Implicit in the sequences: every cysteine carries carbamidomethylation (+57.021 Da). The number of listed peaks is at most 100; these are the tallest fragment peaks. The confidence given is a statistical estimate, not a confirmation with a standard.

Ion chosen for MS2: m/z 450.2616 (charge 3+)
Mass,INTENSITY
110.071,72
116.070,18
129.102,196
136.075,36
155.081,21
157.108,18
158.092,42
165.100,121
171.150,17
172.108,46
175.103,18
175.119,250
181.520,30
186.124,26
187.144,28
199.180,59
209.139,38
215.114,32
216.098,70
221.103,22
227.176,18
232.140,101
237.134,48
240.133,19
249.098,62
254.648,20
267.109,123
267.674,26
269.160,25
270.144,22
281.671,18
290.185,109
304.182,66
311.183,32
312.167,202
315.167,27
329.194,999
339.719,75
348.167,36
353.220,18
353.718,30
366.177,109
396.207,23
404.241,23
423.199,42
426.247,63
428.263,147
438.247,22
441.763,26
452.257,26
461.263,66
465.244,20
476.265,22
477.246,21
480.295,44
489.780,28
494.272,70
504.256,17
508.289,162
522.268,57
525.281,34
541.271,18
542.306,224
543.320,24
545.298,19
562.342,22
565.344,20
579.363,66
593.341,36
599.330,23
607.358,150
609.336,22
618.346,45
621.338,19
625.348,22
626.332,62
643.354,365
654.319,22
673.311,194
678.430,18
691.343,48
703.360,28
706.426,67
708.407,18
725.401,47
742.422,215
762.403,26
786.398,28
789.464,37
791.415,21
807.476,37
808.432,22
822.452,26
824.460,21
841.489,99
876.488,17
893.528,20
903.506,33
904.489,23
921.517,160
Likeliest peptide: LKEHVVTNVPGR [confident]
Modifications: none
Monoisotopic mass: 1347.7623 Da
Share of listed intensity explained: 74%
Backbone bonds with an ion: 10 of 11
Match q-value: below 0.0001
Protein match: Uncharacterized protein (TGME49_239400, A0A125YXW8)
Species: Toxoplasma gondii
Measured neutral mass: 1347.763 Da
Residues whose order the peaks leave open: K2-E3
Interpreted peaks: imm H = 110.071; int. PG = 155.081; y(1)-H2O = 157.108; y(1)-NH3 = 158.092; y(3)(2+) = 165.100; y(1) = 175.119; int. HV-CO = 209.139; y(2)-NH3 = 215.114; int. TN = 216.098; y(2) = 232.140; int. HV = 237.134; int. EH-H2O = 249.098; b(4)(2+) = 254.648; int. EH = 267.109; b(5)(2+) = 304.182; y(3)-H2O = 311.183; y(3)-NH3 = 312.167; int. VTN = 315.167; y(3) = 329.194; int. EHV-H2O = 348.167; b(3)-H2O = 353.220; b(6)(2+) = 353.718; int. EHV = 366.177; b(7)(2+) = 404.241; y(4) = 428.263; b(8)-H2O(2+) = 452.257; b(8)(2+) = 461.263; int. EHVV = 465.244; a(4) = 480.295; y(9)(2+) = 489.780; int. KEHV = 494.272; b(4) = 508.289; y(5)-NH3 = 525.281; y(5) = 542.306; y(10)-H2O(2+) = 545.298; a(5) = 579.363; b(5) = 607.358; y(11)-H2O(2+) = 609.336; y(11)(2+) = 618.346; y(6)-H2O = 625.348; y(6)-NH3 = 626.332; y(6) = 643.354; a(6) = 678.430; b(6) = 706.426; y(7)-NH3 = 725.401; y(7) = 742.422; b(7)-H2O = 789.464; b(7) = 807.476; y(8)-NH3 = 824.460; y(8) = 841.489; a(8) = 893.528; b(8)-H2O = 903.506; b(8)-NH3 = 904.489; b(8) = 921.517

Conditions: The biological material was derived from Toxoplasma gondii ME49. The study asks how formin 1 (FRM1) in Toxoplasma gondii is positioned at the parasite apex and regulated during the switch from intracellular replication to motility. Proteins bound to beads, likely co-purifying with FRM1, were identified by mass spectrometry; this revealed a complex with a protein methyltransferase. For digestion, trypsin was used. The instrument in this experiment was Orbitrap Eclipse.